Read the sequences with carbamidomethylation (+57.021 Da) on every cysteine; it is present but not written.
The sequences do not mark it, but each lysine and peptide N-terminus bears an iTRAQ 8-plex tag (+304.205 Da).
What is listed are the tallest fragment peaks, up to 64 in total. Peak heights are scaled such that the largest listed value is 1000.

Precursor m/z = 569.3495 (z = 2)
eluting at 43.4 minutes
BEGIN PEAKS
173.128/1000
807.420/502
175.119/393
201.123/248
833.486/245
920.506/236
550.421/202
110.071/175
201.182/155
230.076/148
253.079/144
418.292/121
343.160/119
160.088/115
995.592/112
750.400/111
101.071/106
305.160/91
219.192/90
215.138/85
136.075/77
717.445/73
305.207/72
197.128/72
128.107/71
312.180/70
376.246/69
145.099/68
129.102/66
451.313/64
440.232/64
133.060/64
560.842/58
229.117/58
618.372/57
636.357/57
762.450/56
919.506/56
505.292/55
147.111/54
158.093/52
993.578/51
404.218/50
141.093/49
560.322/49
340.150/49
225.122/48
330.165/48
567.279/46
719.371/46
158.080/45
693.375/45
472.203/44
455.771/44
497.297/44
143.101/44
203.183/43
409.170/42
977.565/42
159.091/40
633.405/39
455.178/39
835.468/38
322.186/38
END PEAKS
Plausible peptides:
1) AELVVFR | high
Precursor mass error: -1.4 ppm | Bond coverage: 6 of 6 | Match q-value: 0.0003 | Species: Penaeus vannamei | Stretches of unproven order: none
Peaks accounted for:
BEGIN PEAKS
173.128/1000 (unknown)
807.420/502 (unknown)
175.119/393 (y1)
201.123/248 (unknown)
833.486/245 (unknown)
920.506/236 (unknown)
550.421/202 (unknown)
110.071/175 (unknown)
201.182/155 (unknown)
230.076/148 (unknown)
253.079/144 (unknown)
418.292/121 (unknown)
343.160/119 (unknown)
160.088/115 (unknown)
995.592/112 (unknown)
750.400/111 (unknown)
101.071/106 (unknown)
305.160/91 (y2-17)
219.192/90 (unknown)
215.138/85 (unknown)
136.075/77 (unknown)
717.445/73 (b4)
305.207/72 (unknown)
197.128/72 (unknown)
128.107/71 (unknown)
312.180/70 (unknown)
376.246/69 (b1)
145.099/68 (unknown)
129.102/66 (unknown)
451.313/64 (unknown)
440.232/64 (unknown)
133.060/64 (unknown)
560.842/58 (p-17^2+)
229.117/58 (unknown)
618.372/57 (b3)
636.357/57 (unknown)
762.450/56 (y6)
919.506/56 (unknown)
505.292/55 (b2)
147.111/54 (unknown)
158.093/52 (y1-17)
993.578/51 (unknown)
404.218/50 (unknown)
141.093/49 (unknown)
560.322/49 (unknown)
340.150/49 (unknown)
225.122/48 (unknown)
330.165/48 (unknown)
567.279/46 (unknown)
719.371/46 (unknown)
158.080/45 (unknown)
693.375/45 (unknown)
472.203/44 (unknown)
455.771/44 (unknown)
497.297/44 (unknown)
143.101/44 (unknown)
203.183/43 (unknown)
409.170/42 (unknown)
977.565/42 (unknown)
159.091/40 (unknown)
633.405/39 (y5)
455.178/39 (unknown)
835.468/38 (unknown)
322.186/38 (y2)
END PEAKS

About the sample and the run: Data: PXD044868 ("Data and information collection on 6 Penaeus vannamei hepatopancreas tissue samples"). Sample origin: Penaeus vannamei. Experimental condition: material: hepatopancreas; treatment: white spot syndrome virus infection; time: 12 h post infection. The digest was prepared with trypsin. Analysis was carried out on Q Exactive HF.